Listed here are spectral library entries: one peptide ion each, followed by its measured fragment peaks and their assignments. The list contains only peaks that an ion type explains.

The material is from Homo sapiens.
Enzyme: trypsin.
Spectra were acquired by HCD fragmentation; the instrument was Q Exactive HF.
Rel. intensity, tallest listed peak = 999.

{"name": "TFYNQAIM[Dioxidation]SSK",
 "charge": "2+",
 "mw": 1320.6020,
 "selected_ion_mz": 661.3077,
 "mz": [120.08,129.10,136.08,147.11,200.10,221.13,243.11,249.12,278.11,321.18,484.21,597.29,668.33,779.36,796.39,910.43,1073.50],
 "intensity": [236,94,636,70,158,999,76,222,75,113,328,194,260,147,82,186,204],
 "ion": ["F immonium","y(1)-H2O","Y immonium","y(1)","int. QA","a(2)","int. NQ","b(2)","int. YN","y(3)","y(4)","y(5)","y(6)","y(7)-NH3","y(7)","y(8)","y(9)"]}
Reliability: good, 90%